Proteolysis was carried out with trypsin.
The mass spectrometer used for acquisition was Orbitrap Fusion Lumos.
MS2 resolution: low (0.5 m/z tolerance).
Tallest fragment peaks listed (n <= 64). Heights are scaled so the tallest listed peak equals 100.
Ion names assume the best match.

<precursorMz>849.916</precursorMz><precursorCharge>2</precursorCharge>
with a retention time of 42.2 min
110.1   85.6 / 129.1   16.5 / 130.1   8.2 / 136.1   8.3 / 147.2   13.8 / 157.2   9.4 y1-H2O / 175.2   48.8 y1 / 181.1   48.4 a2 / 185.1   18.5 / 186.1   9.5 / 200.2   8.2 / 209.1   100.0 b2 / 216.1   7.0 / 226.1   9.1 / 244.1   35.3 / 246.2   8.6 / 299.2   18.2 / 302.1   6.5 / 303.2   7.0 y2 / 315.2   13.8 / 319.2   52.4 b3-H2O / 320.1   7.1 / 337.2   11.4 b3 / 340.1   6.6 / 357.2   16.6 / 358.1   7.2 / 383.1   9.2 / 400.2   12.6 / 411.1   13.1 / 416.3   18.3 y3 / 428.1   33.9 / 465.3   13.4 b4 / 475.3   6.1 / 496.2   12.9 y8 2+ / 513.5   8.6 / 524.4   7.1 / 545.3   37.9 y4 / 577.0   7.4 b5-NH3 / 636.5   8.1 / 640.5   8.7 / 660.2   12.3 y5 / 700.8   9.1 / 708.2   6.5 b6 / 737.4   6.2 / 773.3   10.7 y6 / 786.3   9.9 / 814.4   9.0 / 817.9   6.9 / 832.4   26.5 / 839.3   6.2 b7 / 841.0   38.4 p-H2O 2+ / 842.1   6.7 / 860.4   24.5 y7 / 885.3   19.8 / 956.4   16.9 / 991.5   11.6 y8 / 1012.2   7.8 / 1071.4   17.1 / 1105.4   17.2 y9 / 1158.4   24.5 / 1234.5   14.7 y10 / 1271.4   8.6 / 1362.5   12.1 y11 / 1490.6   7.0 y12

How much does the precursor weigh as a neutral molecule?
Neutral mass: 1697.817 Da; formula: (m/z − 1.00728) × 2.

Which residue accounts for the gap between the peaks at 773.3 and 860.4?
Gap of 87.1 observed, consistent with residue mass 87.0 for serine (S).

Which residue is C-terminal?
Arginine [R].

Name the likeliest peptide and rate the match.
HAQQENMSLDELKR (prob. 0.99)

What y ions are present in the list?
y1, y2, y3, y4, y5, y6, y7, y8, y9, y10, y11 and y12.